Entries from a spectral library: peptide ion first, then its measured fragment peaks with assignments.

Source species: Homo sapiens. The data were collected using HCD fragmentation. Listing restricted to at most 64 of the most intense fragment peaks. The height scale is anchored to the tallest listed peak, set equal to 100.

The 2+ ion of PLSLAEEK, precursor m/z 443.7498
110.072	7	?
120.081	8	?
127.066	2	?
129.103	25	y1-H2O
129.112	3	?
130.087	9	y1-NH3
136.076	3	?
145.619	3	?
147.113	13	y1
149.046	5	?
153.139	3	?
158.082	6	?
159.095	3	?
168.234	3	?
171.150	4	?
173.130	4	int LS-CO
175.091	4	?
181.134	15	?
183.150	100	a2
185.130	3	int LA
193.658	3	?
201.088	15	int AE
201.125	18	int LS
211.145	25	b2
221.085	17	?
234.082	5	?
240.136	5	?
258.147	26	y2-H2O
258.171	3	?
276.157	32	y2
280.169	3	b3-H2O
298.177	8	b3
324.989	3	?
341.020	17	?
359.031	26	?
359.194	4	?
387.189	18	y3-H2O
476.237	18	y4
514.150	4	?
571.386	5	?
589.323	5	y5
676.353	95	y6
685.429	4	?
686.349	7	?
695.970	5	?
789.441	30	y7
916.188	5	?
Reliability: secure, 99%

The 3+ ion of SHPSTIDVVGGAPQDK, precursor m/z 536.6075
110.073	2	imm(H)
129.103	3	y1-H2O
157.098	3	int VG
167.057	1	?
171.149	2	?
186.089	2	int GGA
187.108	3	int DV-CO
195.089	3	?
208.073	2	?
214.120	2	int VGG
215.104	2	int DV
225.099	10	b2
226.120	11	int PQ
229.120	2	int ID
244.130	3	y4++
262.140	6	y2
266.126	3	?
268.131	2	?
299.063	12	?
341.146	15	int PQD
359.032	1	?
359.157	3	?
369.676	8	b7++
372.189	1	y3-H2O
373.171	2	y3-NH3
381.215	2	?
386.203	3	y8++
390.199	2	y3
396.207	2	?
405.213	2	?
409.185	2	b4
411.198	2	?
412.184	2	int APQD
415.037	4	?
419.209	6	b8++
450.237	2	?
452.217	4	?
469.246	6	y4-H2O
470.228	2	y4-NH3
474.208	2	?
487.252	53	y4
492.221	6	b5-H2O
496.244	3	?
502.204	2	?
510.231	6	b5
514.253	22	int PSTID
526.226	4	?
558.291	6	y5
605.306	4	b6-H2O
612.210	2	?
613.324	4	int PSTIDV
615.311	21	y6
623.317	5	b6
642.358	2	?
672.333	100	y7
720.334	3	b7-H2O
724.325	2	?
738.343	66	b7
771.401	21	y8
801.385	2	?
809.416	7	a8
819.400	9	b8-H2O
837.412	44	b8
936.481	2	b9
Reliability: secure, 99%

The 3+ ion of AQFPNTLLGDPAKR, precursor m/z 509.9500
110.072	6	?
120.081	35	imm(F)
129.103	12	?
130.087	5	?
136.076	7	?
147.113	6	?
166.050	17	?
173.129	5	?
175.120	26	y1
183.077	31	b2-NH3
199.181	4	?
200.104	34	b2
201.124	3	?
212.104	13	int PN
215.140	2	int TL
223.108	4	?
228.136	4	?
255.019	4	?
267.150	11	?
272.172	6	?
295.143	15	int PNT-H2O
301.189	7	?
310.176	4	?
313.151	15	int PNT
330.953	2	?
345.220	6	?
346.933	3	?
347.173	5	b3
350.984	2	?
364.203	7	?
378.203	5	?
389.808	6	?
407.819	8	?
408.225	4	?
409.952	4	?
426.237	6	int PNTL
432.259	11	?
445.798	6	?
448.945	5	?
463.809	13	?
471.306	100	y4
479.969	4	?
481.821	21	?
491.768	4	?
492.267	4	?
496.999	12	?
507.975	14	?
522.977	7	?
545.335	5	?
591.338	11	y11++
643.354	25	y6
658.403	6	?
659.388	20	?
660.401	6	?
664.871	7	y12++
665.372	8	y12++ M+1
711.366	2	?
755.400	10	?
756.436	27	y7
772.467	4	?
855.514	3	?
869.527	9	y8
970.572	7	y9
1084.621	6	y10
Reliability: secure, 99%